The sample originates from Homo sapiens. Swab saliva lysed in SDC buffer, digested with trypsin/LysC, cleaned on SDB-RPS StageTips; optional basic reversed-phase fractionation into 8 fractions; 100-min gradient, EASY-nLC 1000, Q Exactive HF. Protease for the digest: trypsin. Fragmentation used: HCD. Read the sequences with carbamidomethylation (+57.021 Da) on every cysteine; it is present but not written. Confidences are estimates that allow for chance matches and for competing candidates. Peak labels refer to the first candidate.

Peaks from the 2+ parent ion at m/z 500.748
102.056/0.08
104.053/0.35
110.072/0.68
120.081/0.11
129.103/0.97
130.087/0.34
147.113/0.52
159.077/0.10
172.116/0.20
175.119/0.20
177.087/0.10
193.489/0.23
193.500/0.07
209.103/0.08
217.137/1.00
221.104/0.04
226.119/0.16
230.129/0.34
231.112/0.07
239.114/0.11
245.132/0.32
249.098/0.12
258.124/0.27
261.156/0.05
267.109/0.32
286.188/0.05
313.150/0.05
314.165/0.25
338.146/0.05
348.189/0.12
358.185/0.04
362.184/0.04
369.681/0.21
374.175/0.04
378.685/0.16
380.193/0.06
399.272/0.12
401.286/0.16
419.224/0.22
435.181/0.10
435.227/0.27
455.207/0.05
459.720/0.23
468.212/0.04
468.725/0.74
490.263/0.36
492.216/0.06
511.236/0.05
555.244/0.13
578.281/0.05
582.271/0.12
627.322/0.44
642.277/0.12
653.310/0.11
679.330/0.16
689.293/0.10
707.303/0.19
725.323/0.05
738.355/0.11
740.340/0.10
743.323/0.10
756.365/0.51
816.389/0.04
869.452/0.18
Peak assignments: {"217.137": "a2", "129.103": "y1-H2O", "110.072": "Imm-H", "147.113": "y1", "756.365": "y7", "627.322": "y6", "490.263": "y5", "104.053": "Imm-M", "130.087": "y1-NH3", "267.109": "int. Q[+0.9840]H", "245.132": "b2", "435.227": "y8++", "314.165": "y6++", "419.224": "y4", "369.681": "y7-H2O++", "869.452": "y8", "378.685": "y7++", "582.271": "b5", "348.189": "y3", "653.310": "b6", "239.114": "int. Q[+0.9840]H-CO", "738.355": "y7-H2O", "740.340": "b7", "159.077": "int. AS", "209.103": "int. HA", "380.193": "int. LQ[+0.9840]H", "511.236": "b4", "261.156": "y2", "338.146": "int. Q[+0.9840]HA", "374.175": "b3"}
Hits:
1. MLQ[+0.9840]HAASNK: 0.99
Modified residues: deamidation on Q3
Formula: C41H69N13O14S
Calculated mass: 999.4808 Da
Cleavages seen: 8 of 8
Source protein: Ras GTPase-activating-like protein IQGAP1 (IQGAP1, P46940)
Location: 1231-1239
Organism: Homo sapiens
Precursor neutral mass: 999.481 Da